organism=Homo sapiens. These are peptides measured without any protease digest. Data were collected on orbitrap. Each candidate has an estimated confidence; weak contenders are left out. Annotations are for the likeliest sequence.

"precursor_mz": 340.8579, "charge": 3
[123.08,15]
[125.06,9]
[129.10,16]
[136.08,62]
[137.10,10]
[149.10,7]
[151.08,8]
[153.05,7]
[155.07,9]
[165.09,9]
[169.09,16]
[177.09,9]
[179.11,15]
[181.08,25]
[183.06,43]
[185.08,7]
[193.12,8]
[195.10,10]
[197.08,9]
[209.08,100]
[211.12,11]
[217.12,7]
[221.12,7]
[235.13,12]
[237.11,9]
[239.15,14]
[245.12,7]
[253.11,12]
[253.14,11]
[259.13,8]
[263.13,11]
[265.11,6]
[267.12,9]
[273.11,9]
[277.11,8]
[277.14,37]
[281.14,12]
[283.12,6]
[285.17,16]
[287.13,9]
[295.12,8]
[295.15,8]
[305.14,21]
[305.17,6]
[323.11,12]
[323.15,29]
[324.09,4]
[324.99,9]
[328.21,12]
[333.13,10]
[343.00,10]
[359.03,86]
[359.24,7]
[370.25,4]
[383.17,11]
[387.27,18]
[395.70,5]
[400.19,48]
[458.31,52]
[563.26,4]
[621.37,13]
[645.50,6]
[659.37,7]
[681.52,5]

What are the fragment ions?
387.27  y3
458.31  y4
621.37  y5
285.17  b2
400.19  b3
563.26  b4
395.70  b6^2
370.25  y3-17
383.17  b3-17
136.08  imm Y

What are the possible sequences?
  RQDYARLV | 0.99

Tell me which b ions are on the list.
b2, b3, b4 and b6.